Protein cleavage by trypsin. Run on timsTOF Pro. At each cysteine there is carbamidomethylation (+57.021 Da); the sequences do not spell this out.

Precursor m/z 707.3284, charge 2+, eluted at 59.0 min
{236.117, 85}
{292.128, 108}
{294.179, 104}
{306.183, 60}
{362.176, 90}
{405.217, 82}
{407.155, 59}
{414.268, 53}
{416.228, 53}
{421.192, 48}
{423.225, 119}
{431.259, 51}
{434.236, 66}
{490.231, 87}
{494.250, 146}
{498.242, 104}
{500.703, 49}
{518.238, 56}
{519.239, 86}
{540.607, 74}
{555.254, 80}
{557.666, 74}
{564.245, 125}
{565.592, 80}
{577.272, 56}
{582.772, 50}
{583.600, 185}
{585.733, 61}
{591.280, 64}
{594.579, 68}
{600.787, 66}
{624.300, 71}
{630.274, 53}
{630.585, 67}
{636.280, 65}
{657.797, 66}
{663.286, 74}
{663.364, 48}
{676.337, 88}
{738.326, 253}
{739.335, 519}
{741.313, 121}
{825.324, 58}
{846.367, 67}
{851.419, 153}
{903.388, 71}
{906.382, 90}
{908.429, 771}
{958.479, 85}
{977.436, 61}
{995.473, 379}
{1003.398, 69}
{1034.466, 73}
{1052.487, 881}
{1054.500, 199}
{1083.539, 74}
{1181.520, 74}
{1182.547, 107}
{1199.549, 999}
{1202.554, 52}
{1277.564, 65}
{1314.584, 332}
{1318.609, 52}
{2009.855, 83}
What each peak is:
- y2, 294.179
- y3, 423.225
- y6, 738.326
- y7, 851.419
- y8, 908.429
- y9, 995.473
- y9^2, 498.242
- y10, 1052.487
- y11, 1199.549
- y12, 1314.584
- y12^2, 657.797
- b3, 362.176
- b7, 676.337
- y3-H2O, 405.217
- y10-H2O, 1034.466
- y10-NH3^2, 518.238
- y11-NH3, 1182.547
- y11-H2O^2, 591.280
- int FGS, 292.128
- int DFGS, 407.155
Rank 1: VDFGSGIDEAEFK
P(correct): 99%
Runners-up: n/a
Elemental formula: C63H92N14O23; Theoretical neutral mass: 1412.6460 Da; Share of listed intensity explained: 56%; Cleavages seen: 9 of 12; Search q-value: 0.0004; Stretches of unproven order: D8-A10, F12-K13